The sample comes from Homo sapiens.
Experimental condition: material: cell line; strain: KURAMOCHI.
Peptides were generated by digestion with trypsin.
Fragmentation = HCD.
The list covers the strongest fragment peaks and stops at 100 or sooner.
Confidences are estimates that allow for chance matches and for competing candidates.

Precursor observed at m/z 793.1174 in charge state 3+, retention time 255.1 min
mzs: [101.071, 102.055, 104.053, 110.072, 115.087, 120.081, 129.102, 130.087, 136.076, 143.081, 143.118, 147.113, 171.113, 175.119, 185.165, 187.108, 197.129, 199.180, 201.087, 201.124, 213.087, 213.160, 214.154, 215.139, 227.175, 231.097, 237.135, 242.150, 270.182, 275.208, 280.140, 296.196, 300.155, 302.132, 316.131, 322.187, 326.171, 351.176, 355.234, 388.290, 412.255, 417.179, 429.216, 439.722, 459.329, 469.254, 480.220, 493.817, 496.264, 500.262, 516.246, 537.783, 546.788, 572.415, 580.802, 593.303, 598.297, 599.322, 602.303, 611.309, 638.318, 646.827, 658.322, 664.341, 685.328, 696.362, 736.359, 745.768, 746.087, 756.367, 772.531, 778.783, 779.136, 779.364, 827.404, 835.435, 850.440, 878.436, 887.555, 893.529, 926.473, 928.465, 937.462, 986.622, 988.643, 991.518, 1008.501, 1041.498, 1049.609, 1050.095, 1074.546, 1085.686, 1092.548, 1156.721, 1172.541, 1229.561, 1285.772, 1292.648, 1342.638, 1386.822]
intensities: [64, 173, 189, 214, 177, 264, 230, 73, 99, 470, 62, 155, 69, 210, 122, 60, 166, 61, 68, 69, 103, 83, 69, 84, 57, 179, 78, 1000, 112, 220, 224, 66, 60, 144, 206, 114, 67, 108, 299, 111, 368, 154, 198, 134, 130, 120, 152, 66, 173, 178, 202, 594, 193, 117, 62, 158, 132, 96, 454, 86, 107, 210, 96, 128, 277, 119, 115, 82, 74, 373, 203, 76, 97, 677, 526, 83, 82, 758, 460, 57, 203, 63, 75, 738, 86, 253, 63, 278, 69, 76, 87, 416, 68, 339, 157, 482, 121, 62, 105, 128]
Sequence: (+43.01)-VHAELADVLTEAVVDSILAIKK
Posterior probability: 99%
Elemental formula: C106H181N27O34; Intensity explained: 57%; Cleavages seen: 20 of 21; Species: Homo sapiens; Observed mass: 2376.330 Da; Order taken from the database: S16-I17
Explained peaks: 878.44: b8 | 986.62: y9 | 779.36: b7 | 537.78: b10-H2O^2 | 143.08: b1 | 887.56: y8 | 602.30: b11-H2O^2 | 1085.69: y10 | 1156.72: y11 | 991.52: b9 | 129.10: y1-H2O | 280.14: b2 | 275.21: y2 | 110.07: immonium H | 646.83: b12^2 | 772.53: y7 | 546.79: b10^2 | 231.10: int. TE | 115.09: a1 | 102.06: immonium E | 496.26: b9^2 | 197.13: int. LT-H2O | 593.30: b5 | 147.11: y1 | 480.22: b4 | 302.13: int. TEA | 439.72: b8^2 | 459.33: y4 | 1386.82: y13 | 664.34: b6 | 185.17: int. VL-CO | 1285.77: y12 | 696.36: b13^2 | 572.42: y5 | 270.18: int. AVV | 388.29: y3 | 351.18: b3 | 213.09: int. TE-H2O | 611.31: b11^2 | 215.14: int. LT | 213.16: int. VL | 850.44: a8 | 130.09: y1-NH3 | 201.12: int. SI | 1049.61: y20^2 | 171.11: int. AV | 201.09: int. AE | 493.82: y9^2 | 1292.65: b12 | 143.12: int. AV-CO | 199.18: int. IL-CO | 300.16: int. LAD | 227.18: int. IL